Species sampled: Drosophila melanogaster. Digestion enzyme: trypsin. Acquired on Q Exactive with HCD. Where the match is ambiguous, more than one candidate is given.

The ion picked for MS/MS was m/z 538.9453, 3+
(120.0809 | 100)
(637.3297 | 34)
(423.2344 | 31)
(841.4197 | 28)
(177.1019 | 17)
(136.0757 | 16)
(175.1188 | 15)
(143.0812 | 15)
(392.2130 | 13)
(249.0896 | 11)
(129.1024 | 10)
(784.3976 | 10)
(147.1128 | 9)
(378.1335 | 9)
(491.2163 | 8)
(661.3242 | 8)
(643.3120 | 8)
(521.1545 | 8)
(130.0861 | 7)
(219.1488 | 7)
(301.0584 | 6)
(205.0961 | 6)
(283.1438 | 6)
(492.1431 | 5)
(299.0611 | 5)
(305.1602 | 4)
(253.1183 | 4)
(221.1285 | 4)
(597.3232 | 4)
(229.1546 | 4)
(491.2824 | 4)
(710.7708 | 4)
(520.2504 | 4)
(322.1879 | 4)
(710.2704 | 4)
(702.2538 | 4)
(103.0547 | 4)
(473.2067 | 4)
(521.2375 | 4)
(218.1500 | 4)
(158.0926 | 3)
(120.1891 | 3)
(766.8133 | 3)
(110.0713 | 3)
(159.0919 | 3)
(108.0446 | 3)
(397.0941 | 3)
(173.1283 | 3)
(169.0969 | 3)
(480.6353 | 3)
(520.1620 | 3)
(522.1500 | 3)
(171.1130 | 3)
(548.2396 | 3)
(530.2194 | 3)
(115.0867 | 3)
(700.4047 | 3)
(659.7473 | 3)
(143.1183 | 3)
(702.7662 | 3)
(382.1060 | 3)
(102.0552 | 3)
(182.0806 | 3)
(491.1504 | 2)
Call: M[+15.9949]TELLGLGFVDTFR
Confidence: near certain
Runners-up: none found
Elemental formula: C73H115N17O22S; Error: +1.1 ppm; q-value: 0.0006; Residues whose order the peaks leave open: M1-T2, L5-G6, V10-D11
What each peak is: immonium E = 102.06, immonium F = 120.08, int(LG-CO) = 143.12, y1-NH3+ = 158.09, int(LG) = 171.11, y1+ = 175.12, int(GF-CO) = 177.10, int(GF) = 205.10, b2+ = 249.09, y2-NH3+ = 305.16, y2+ = 322.19, b3+ = 378.13, y3+ = 423.23, b4-H2O+ = 473.21, b4+ = 491.22, y4-H2O+ = 520.25, y4-NH3+ = 521.24, b6-CH4SO+ = 597.32, y5+ = 637.33, b6-H2O+ = 643.31, b6+ = 661.32, y6+ = 784.40, y7+ = 841.42